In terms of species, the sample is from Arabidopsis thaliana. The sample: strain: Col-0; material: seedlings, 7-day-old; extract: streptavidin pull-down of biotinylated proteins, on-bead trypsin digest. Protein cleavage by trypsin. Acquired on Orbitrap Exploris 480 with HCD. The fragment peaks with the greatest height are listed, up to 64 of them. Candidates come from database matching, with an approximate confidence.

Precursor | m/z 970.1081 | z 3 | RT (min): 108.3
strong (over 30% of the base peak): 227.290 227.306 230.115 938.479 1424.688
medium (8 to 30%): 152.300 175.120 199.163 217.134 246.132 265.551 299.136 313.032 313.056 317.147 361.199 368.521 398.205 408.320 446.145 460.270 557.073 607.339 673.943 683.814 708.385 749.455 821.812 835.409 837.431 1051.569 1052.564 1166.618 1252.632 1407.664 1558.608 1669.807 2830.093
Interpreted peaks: 175.120: y1 +R | 361.199: y2 +W | 460.270: y3 +V | 607.339: y4 +F | 708.385: y5 +T | 837.431: y6 +E | 938.479: y7 +T | 1051.569: y8 +L | 1252.632: y10 +SN | 1424.688: y12 +GD | 230.115: b2 +TQ | 317.147: b3 +S | 1407.664: y12-17 | 299.136: b3-18 | 398.205: b4-18 | 1052.564: y8 13C
Candidate: TQSVSGYSNDSNPFGDSNLTETFVWR
Reliability: 0.90
Modified residues: none; Formula: C126H182N34O46; Calculated mass: 2907.2947 Da; Intensity explained: 49%; Bond coverage: 12 of 25; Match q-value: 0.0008